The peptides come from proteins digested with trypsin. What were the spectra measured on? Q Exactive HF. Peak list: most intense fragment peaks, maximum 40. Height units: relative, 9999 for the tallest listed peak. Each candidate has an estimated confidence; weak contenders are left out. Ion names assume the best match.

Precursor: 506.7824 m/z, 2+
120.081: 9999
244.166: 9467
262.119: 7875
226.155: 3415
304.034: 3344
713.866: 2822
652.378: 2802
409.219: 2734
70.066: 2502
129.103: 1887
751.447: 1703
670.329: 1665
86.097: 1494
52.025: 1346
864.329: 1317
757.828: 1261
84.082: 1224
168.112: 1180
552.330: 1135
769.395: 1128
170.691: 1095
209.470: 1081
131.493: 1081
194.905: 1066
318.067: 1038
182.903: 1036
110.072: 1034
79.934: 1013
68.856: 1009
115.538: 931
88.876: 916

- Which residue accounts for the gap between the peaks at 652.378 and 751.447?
  The step is 99.069; valine (V) has residue mass 99.068 and matches it.

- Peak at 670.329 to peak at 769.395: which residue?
  Observed 99.066, residue mass 99.068, matched to valine (V).

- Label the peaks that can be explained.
  244.166  y2
652.378  y6
751.447  y7
262.119  b2
670.329  b6
769.395  b7
129.103  y1-18
226.155  y2-18
409.219  internal-VTHA
70.066  immonium P
84.082  immonium K-17
110.072  immonium H
120.081  immonium F

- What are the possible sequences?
  FNVTHAVPK [firm]

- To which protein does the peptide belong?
  Lysine--tRNA ligase (CNAG_04179, J9VU49), residues 125 to 133.

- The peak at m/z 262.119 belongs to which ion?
  The ion observed at m/z 262.119 is b2. It represents the first 2 residues (FN), charge 1+.

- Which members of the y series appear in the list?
  y2, y6 and y7.

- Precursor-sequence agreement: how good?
  The expected m/z is 506.7824, making the error +0.1 ppm.